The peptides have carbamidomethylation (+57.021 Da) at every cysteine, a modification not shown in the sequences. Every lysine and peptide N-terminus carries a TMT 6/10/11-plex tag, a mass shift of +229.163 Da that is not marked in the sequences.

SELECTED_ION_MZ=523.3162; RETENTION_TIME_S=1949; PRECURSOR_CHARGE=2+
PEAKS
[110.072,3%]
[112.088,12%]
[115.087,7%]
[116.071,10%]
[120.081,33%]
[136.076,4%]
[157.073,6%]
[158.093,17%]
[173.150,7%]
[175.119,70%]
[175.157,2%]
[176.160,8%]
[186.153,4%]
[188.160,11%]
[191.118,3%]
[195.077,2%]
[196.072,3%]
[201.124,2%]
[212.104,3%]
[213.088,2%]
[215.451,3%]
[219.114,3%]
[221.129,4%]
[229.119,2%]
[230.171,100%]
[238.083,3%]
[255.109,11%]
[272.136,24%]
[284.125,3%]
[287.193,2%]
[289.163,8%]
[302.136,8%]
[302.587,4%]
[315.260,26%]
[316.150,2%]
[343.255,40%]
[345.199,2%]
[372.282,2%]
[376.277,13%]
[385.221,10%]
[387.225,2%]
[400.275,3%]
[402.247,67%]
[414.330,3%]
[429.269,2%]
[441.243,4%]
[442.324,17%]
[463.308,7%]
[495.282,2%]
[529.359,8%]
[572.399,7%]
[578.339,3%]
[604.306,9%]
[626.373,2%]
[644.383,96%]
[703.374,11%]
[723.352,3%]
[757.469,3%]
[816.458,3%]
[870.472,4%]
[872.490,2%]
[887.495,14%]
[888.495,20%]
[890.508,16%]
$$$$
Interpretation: LVSDINR [70%]; or LVSDLNR [30%]
Matched peaks, assuming the first: y1 +R 175.119; y2 +N 289.163; y3 +I 402.247; y5 +SD 604.306; y6 +V 703.374; b1 +L 343.255; b2 +V 442.324; b3 +S 529.359; b4 +D 644.383; b5 +I 757.469; y1-NH3 158.093; y2-NH3 272.136; y3-NH3 385.221; b4-H2O 626.373; a1 315.260; a2 414.330; internal-DI-CO 201.124; internal-DI 229.119; internal-VSD-H2O 284.125; internal-VSD 302.136; internal-SDI 316.150; imm R-NH3 112.088; cleaved tag 230.171

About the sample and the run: Sampled organism(s): Mus musculus. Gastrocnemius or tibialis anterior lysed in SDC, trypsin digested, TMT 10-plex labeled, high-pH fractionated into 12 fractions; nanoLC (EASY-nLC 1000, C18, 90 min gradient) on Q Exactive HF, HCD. The protease here was trypsin. Analysis was carried out on Q Exactive HF.